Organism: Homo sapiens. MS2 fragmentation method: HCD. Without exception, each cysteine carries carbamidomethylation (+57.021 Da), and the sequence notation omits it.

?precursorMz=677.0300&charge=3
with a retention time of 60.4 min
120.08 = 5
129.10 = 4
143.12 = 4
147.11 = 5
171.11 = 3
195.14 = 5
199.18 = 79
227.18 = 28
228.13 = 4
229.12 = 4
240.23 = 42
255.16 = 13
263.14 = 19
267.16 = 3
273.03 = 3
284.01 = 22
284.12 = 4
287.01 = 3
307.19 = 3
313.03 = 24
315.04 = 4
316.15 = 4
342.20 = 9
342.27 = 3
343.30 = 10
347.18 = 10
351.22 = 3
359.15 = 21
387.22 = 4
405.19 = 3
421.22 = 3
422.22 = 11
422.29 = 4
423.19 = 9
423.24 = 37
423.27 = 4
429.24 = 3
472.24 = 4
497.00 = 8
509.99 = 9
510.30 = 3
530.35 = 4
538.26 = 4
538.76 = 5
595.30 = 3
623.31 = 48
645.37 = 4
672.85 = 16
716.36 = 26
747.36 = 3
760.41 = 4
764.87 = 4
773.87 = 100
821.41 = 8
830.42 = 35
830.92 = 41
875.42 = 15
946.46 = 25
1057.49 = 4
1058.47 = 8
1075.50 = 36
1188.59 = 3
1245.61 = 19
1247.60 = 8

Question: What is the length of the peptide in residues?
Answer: 18 residues.

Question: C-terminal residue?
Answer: Lysine (K)

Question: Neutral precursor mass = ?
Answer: The neutral mass is 2028.068 Da, from (m/z − 1.00728) × 3.

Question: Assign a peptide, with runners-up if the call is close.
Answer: KKILDSVGIEADDDRLNK - 90%

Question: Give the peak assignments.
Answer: {"y14^2": 773.87, "int. IL-CO": 199.18, "y11^2": 623.31, "y15^2 isotope": 830.92, "y9": 1075.50, "y15^2": 830.42, "int. IL": 227.18, "y13^2": 716.36, "y8": 946.46, "int. DSVG": 359.15, "y11": 1245.61, "y12^2": 672.85, "y7": 875.42, "int. ILD": 342.20, "y9-NH3": 1058.47, "y15-H2O^2": 821.41, "y9^2 isotope": 538.76, "y1": 147.11, "y9-H2O": 1057.49, "y6": 760.41, "y14-H2O^2": 764.87, "y9^2": 538.26, "y4": 530.35, "int. LDS": 316.15, "y5": 645.37, "int. LD": 229.12, "b2^2": 129.10, "int. GI-CO": 143.12, "int. LN": 228.13, "y10": 1188.59, "int. GI": 171.11, "int. ILDS": 429.24}

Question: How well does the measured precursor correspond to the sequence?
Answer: The error is -8.4 ppm relative to the theoretical m/z of 677.0357.

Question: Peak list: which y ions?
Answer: y1, y4, y5, y6, y7, y8, y9, y10, y11, y12, y13, y14 and y15.

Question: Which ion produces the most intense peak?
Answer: Ion y14^2 is the peak at m/z 773.87: the last 14 residues (DSVGIEADDDRLNK), charge 2+.

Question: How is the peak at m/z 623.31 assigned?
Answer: Identity of m/z 623.31: y11^2 - the last 11 residues (GIEADDDRLNK), charge 2+.